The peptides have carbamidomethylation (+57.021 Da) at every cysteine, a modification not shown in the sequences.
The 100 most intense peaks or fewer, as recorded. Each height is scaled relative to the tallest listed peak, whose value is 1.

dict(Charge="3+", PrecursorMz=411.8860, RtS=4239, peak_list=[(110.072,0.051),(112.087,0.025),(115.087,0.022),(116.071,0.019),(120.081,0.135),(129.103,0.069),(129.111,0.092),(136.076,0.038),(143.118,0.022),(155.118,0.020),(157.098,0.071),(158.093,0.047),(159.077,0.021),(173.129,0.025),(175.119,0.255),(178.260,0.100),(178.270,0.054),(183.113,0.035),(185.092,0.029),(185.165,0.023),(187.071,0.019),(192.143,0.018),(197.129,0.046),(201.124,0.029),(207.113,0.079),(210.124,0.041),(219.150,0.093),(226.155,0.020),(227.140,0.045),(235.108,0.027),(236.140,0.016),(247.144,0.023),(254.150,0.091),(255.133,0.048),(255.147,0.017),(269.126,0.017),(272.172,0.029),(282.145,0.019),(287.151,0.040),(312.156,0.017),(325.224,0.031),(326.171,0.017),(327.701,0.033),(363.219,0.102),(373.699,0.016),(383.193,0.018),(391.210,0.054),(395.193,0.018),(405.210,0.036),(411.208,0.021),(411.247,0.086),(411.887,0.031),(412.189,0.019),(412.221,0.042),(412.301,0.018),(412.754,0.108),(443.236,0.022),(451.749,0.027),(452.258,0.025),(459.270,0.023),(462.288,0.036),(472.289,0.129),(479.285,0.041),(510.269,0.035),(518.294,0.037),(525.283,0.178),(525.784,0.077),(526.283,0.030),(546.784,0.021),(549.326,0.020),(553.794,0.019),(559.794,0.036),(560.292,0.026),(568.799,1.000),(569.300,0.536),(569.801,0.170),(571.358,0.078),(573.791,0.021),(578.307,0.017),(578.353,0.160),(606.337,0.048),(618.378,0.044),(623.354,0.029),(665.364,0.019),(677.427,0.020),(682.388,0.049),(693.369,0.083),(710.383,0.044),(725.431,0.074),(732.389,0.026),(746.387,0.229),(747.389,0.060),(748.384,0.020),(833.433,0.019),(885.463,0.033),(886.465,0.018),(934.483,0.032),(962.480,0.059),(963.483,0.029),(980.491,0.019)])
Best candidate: PSFRPMLTER [99%]
Calculated monoisotopic mass: 1232.6336 Da | Precursor mass error: +2.1 ppm | Explained intensity: 53% | Bonds covered: 7 of 9 | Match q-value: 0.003 | Species: Rhizobium etli
Fragment annotation: immonium R-NH3 = 112.087, immonium F = 120.081, a2 = 157.098, y1-NH3 = 158.093, y1 = 175.119, b2 = 185.092, internal SF-CO = 207.113, internal SF = 235.108, y6++ = 373.699, internal SFR = 391.210, y3 = 405.210, prec+++ = 411.887, prec+++ M+1 = 412.221, y7-NH3++ = 443.236, y7++ = 451.749, y4 = 518.294, y8++ = 525.283, y8++ M+1 = 525.784, y8++ M+2 = 526.283, y9-H2O++ = 559.794, y9-H2O++ M+1 = 560.292, y9++ = 568.799, y9++ M+1 = 569.300, y9++ M+2 = 569.801, y6 = 746.387, y6 M+1 = 747.389, y7-NH3 = 885.463, y7-NH3 M+1 = 886.465

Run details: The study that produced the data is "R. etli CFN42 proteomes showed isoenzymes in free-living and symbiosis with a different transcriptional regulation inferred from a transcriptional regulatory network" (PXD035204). Organism: Rhizobium etli CFN 42. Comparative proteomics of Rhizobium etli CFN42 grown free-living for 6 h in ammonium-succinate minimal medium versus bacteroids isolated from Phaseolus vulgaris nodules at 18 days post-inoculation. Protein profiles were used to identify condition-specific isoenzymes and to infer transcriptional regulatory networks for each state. The proteins underwent trypsin digestion. How were the spectra acquired? On LTQ, using HCD.